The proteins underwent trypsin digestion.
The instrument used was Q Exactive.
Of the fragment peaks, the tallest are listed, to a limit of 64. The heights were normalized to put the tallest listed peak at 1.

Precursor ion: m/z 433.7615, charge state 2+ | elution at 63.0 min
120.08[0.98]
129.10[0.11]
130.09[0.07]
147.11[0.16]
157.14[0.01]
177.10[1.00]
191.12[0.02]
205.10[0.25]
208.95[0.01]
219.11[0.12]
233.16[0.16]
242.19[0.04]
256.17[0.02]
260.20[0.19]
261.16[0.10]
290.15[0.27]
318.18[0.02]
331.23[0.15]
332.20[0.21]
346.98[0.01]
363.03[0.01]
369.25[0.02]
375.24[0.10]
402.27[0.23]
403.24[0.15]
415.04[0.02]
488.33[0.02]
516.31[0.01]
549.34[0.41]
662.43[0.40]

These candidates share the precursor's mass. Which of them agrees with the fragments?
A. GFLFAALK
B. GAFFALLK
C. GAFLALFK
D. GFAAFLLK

It is A, GFLFAALK. The number of matched b and y ions is 8 for A, 2 for B, 1 for C and 4 for D.

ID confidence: 0.99
Ions assigned: Imm-F at 120.08, y1-H2O at 129.10, y1-NH3 at 130.09, y1 at 147.11, a2 at 177.10, int. FA-CO at 191.12, b2 at 205.10, int. FA at 219.11, int. FL-CO at 233.16, y2-H2O at 242.19, int. AAL at 256.17, y2 at 260.20, int. FL at 261.16, int. FAA at 290.15, b3 at 318.18, y3 at 331.23, int. LFA at 332.20, y4 at 402.27, int. LFAA at 403.24, y5 at 549.34, y6 at 662.43